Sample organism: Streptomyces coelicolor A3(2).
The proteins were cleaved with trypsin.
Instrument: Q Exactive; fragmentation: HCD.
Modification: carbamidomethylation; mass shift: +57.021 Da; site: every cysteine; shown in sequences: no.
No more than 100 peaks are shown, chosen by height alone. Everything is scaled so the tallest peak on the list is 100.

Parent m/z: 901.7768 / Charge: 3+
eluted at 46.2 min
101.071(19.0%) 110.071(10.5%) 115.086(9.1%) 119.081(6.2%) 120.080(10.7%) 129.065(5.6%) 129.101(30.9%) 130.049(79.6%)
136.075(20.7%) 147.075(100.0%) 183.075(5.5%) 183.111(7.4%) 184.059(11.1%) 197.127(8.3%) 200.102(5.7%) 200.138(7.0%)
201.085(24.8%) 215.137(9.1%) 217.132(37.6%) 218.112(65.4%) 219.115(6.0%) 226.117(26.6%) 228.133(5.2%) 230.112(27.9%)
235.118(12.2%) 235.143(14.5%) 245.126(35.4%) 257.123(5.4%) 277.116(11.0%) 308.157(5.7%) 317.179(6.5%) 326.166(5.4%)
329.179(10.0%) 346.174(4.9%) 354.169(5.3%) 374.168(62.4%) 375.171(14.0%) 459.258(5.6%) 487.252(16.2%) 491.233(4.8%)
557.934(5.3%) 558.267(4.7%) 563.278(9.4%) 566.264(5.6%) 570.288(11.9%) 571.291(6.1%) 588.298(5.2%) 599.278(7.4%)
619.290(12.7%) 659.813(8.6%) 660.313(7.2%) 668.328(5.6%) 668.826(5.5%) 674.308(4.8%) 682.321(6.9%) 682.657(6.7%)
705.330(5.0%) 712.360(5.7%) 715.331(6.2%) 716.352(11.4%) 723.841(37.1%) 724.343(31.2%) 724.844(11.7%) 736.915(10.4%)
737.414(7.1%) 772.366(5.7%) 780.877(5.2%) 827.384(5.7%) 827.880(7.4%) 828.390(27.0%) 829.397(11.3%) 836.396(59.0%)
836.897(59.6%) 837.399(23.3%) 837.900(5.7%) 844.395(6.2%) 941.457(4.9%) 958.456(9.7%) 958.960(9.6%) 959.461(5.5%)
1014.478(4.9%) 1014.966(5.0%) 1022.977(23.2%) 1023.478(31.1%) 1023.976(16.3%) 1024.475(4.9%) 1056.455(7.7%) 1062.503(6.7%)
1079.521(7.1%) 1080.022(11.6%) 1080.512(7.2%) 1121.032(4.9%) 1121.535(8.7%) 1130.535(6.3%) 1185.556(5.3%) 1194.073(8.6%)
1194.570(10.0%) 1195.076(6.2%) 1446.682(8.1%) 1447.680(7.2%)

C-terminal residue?
Q, that is, glutamine.

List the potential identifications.
VYKGDQHPHGAQQPQPFEITQVAQ
Match confidence: 0.99

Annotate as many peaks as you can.
ion	m/z
Q immonium	101.071
H immonium	110.071
F immonium	120.080
y(1)-18	129.065
y(1)-17	130.049
Y immonium	136.075
y(1)	147.075
internal-IT-18	197.127
y(2)-18	200.102
internal-QV-28	200.138
y(2)-17	201.085
internal-IT	215.137
y(2)	218.112
y(2) 13C	219.115
internal-QP	226.117
internal-QV	228.133
internal-TQ	230.112
internal-HP	235.118
a(2)	235.143
b(2)-18	245.126
internal-QQ	257.123
internal-FE	277.116
y(3)	317.179
internal-TQV	329.179
b(6)(2+)	346.174
internal-PFE	374.168
internal-PFE 13C	375.171
internal-PFEI	487.252
internal-PHGAQ	491.233
b(5)	563.278
internal-PFEIT	588.298
internal-PQPFE	599.278
internal-PHGAQQ	619.290
b(12)(2+)	659.813
b(12)(2+) 13C	660.313
b(6)-17	674.308
internal-PQPFEI	712.360
b(13)-17(2+)	715.331
internal-PFEITQ	716.352
b(13)(2+)	723.841
b(13)(2+) 13C	724.343
b(13)(2+) 13C2	724.844
b(14)(2+)	772.366
b(15)-18(2+)	827.384
b(15)-17(2+)	827.880
b(7)	828.390
b(7) 13C	829.397
b(15)(2+)	836.396
b(15)(2+) 13C	836.897
b(15)(2+) 13C2	837.399
b(15)(2+) 13C3	837.900
b(17)(2+)	958.456
b(17)(2+) 13C	958.960
b(17)(2+) 13C2	959.461
b(18)(2+)	1022.977
b(18)(2+) 13C	1023.478
b(18)(2+) 13C2	1023.976
b(18)(2+) 13C3	1024.475
b(9)	1062.503
b(19)(2+)	1079.521
b(19)(2+) 13C	1080.022
b(20)-18(2+)	1121.032
b(20)-17(2+)	1121.535
b(21)-17(2+)	1185.556
b(21)(2+)	1194.073
b(21)(2+) 13C	1194.570
b(21)(2+) 13C2	1195.076
b(13)	1446.682
b(13) 13C	1447.680

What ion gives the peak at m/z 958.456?
Ion b(17)(2+) is the peak at m/z 958.456: the first 17 residues (VYKGDQHPHGAQQPQPF), charge 2+.